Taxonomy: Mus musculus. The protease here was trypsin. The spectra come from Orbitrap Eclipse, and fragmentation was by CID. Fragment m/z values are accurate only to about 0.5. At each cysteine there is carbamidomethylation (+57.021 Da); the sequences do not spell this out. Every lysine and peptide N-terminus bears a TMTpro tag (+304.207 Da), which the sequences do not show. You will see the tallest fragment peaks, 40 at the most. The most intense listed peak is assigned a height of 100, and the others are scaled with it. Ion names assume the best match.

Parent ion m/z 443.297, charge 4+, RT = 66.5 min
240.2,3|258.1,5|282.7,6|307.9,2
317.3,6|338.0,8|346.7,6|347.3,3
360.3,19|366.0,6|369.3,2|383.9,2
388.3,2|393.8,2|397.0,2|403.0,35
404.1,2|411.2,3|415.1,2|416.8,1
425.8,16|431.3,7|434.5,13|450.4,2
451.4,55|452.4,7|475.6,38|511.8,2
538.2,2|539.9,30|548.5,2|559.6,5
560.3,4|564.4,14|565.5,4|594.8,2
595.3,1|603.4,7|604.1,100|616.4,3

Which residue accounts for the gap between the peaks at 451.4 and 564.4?
The step is 113.0; leucine or isoleucine (L/I) has residue mass 113.1 and matches it.

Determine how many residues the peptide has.
The peptide has 7 residues.

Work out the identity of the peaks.
b(2) 2+ at 425.8, y(1) at 451.4, y(1) isotope at 452.4, b(3) 2+ at 475.6, b(4) 2+ at 539.9, y(2) at 564.4, y(2) isotope at 565.5, b(5) 2+ at 604.1

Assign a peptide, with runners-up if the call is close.
KLVEQLK
Confidence in the match: 98%
Runners-up: n/a

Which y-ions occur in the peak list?
y1 and y2.

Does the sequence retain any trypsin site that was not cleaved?
The enzyme failed to cut after K1, giving a count of 1.